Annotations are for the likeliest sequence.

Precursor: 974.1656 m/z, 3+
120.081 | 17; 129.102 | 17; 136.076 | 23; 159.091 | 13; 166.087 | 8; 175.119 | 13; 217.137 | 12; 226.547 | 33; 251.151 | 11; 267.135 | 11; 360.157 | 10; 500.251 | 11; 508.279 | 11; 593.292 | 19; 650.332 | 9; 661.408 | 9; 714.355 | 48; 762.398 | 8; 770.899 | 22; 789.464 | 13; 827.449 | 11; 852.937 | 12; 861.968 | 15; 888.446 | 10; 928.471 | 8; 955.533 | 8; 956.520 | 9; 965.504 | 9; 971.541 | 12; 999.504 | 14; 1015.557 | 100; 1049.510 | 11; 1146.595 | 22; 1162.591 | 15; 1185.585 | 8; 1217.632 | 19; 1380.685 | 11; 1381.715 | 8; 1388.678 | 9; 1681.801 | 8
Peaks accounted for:
175.12  y1 +R
661.41  y5
789.46  y7 +GA
1015.56  y9 +PE
508.28  y9(2+)
1146.60  y10 +M
1217.63  y11 +A
1380.69  y12 +Y
928.47  b8
999.50  b9 +A
500.25  b9(2+)
1185.59  b10 +W
593.29  b10(2+)
714.36  b12(2+) +IE
770.90  b13(2+) +L
762.40  b13-NH3(2+)
251.15  int(HI)
136.08  Imm-Y
159.09  Imm-W
Peptide matches:
1. PNTVEHHIAWIELYAMPEGAPYILR (highly likely, 90%)
Chemical formula: C136H202N34O36S | Monoisotopic mass: 2919.4742 Da | Mass error: +0.3 ppm | Bonds covered: 11 of 24 | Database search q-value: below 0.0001 | Protein match: Desulfoferrodoxin ferrous iron-binding domain protein (Ferpe_0521, H9UAW6)

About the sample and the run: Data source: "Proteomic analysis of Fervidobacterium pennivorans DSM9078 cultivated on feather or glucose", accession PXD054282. Organism(s): Fervidobacterium pennivorans DSM 9078. The sample: strain: DSM 9078; genome: CP003260. Proteolysis was carried out with trypsin. Data were collected on Orbitrap Exploris 480.